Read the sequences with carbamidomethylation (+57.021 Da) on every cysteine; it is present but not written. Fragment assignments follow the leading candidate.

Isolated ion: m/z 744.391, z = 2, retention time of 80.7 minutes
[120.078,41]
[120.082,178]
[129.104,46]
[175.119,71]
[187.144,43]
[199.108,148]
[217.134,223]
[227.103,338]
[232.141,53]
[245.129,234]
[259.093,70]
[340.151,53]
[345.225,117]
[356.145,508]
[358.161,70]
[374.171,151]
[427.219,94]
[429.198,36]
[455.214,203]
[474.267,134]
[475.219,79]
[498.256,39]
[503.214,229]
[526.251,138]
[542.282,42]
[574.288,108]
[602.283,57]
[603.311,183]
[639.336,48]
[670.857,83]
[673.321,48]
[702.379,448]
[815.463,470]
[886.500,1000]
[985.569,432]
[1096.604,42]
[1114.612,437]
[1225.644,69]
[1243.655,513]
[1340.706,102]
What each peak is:
175.119 y1 +R
232.141 y2 +G
345.225 y3 +L
474.267 y4 +E
603.311 y5 +E
702.379 y6 +V
815.463 y7 +I
886.500 y8 +A
985.569 y9 +V
1114.612 y10 +E
1243.655 y11 +E
1340.706 y12 +P
670.857 y12++
245.129 b2 +FP
374.171 b3 +E
503.214 b4 +E
602.283 b5 +V
673.321 b6 +A
1096.604 y10-H2O
1225.644 y11-H2O
217.134 a2
475.219 a4
574.288 a5
199.108 internal-PE-CO
227.103 internal-PE
259.093 internal-EE
340.151 internal-EEV-H2O
356.145 internal-PEE
358.161 internal-EEV
429.198 internal-EEVA
455.214 internal-PEEV
526.251 internal-PEEVA
639.336 internal-PEEVAI
120.082 immonium F
Shortlist:
  FPEEVAIVEELGR - 0.99
Calculated mass: 1486.7668 Da
Explained intensity: 96%
From protein: Pro-glucagon (GCG, P01275)
Species: Homo sapiens
Precursor neutral mass: 1486.767 Da

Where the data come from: Sample organism: Homo sapiens. Tandem mass spectra were obtained by HCD.